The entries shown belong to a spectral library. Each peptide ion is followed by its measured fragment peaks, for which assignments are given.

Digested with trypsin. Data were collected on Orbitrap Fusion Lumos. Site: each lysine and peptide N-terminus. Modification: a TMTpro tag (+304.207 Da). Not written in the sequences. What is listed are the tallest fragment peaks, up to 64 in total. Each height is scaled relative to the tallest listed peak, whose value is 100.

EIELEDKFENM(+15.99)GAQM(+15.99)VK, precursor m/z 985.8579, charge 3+
226.814/44
226.831/34
226.855/4
230.170/10
233.180/10
305.214/10 = cleaved tag
348.256/4
388.287/8
434.258/15 = b1
451.320/36 = y1
477.073/5
519.345/4 = a2
547.341/11 = b2
550.389/15 = y2
555.052/3
633.424/14 = y3-CH4SO
676.386/13 = b3
697.424/6 = y3
733.423/11 = b7++
745.433/5
761.483/7 = y4-CH4SO
789.468/9 = b4
792.963/7
806.956/11 = b8++
814.949/3
871.479/7 = b9++
871.985/8 = b9++ iso1
889.539/9 = y6-CH4SO
929.001/13
943.193/33
943.526/66
958.855/15
964.521/33 = prec-CH4SO+++
964.859/100 = prec-CH4SO+++ iso1
1020.040/4
1033.534/16 = b6
1036.574/5 = y7-CH4SO
1052.563/4
1066.554/6
1086.616/5
1098.079/4
1098.580/8
1130.576/7
1141.090/5
1187.156/4
1198.661/5
1221.626/6
1229.648/3
1294.679/3
1298.697/4
1299.706/6
1334.220/24
1336.727/13
1366.222/22
1368.721/16
1400.221/4
1427.744/3
1634.880/4
1741.952/4 = b9
2104.096/3
2341.532/4
2570.304/4
2981.425/6
2982.143/10
Estimated probability: 0.99

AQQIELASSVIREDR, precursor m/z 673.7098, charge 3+
175.118/43 = y1
226.815/97
226.831/61
230.169/8
243.133/6
243.428/7
290.145/31 = y2
305.214/21 = cleaved tag
316.687/10
373.230/14
376.251/14 = b1
388.287/9
393.879/7
419.186/7 = y3
437.744/10 = y7++
451.319/14
461.306/6
466.278/6
470.313/6
471.109/5
477.130/5
504.310/25 = b2
511.773/6
516.775/9 = y9++
573.315/18 = y10++
632.369/39 = b3
664.357/6
667.706/15 = prec-H2O+++
745.462/11 = b4
749.404/5 = y13-H2O++
800.961/6 = b12++
822.436/10 = y14++
846.484/7
857.956/7
858.451/9
865.488/8 = b13++
874.492/37 = b5
893.972/7
895.975/7
920.983/29
923.000/29 = b14++
929.492/100
931.495/39
932.500/87
1014.532/10 = y9-H2O
1015.515/17 = y9-NH3
1032.547/7 = y9
1128.589/11 = y10-NH3
1257.641/16 = y11-NH3
1341.694/5
1370.715/7 = y12-NH3
1683.882/6
1684.833/6
1690.883/12
Estimated probability: 0.99

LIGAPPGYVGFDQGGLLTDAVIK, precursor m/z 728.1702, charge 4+
119.238/3
120.081/4 = imm. F
136.075/5 = imm. Y
186.319/3
217.081/2 = int(TD)
226.811/10
226.827/29
243.357/3
252.134/9 = int(PPG)
263.833/2
288.118/4 = int(TDA)
290.150/2
305.214/3 = cleaved tag
378.749/5
387.202/16
390.303/3 = a1
401.200/2 = int(LTDA)
415.197/8 = int(PPGY)
418.298/10 = b1
441.272/3
451.319/46 = y1
476.964/3
478.571/2
514.266/5 = int(PPGYV)
531.383/5 = b2
564.403/59 = y2
588.404/21 = b3
615.355/3
631.448/13 = a4
658.442/5
659.441/100 = b4
660.653/3
663.470/13 = y3
734.512/8 = y4
745.262/3
833.381/3
839.457/3
849.534/8 = y5
910.566/9 = b7
950.586/7 = y6
1073.630/4 = b8
1075.485/7
1157.586/3
1172.709/3 = b9
1188.564/7
1376.788/2 = b11
2176.936/4
2731.181/3
2981.487/7
Estimated probability: 0.99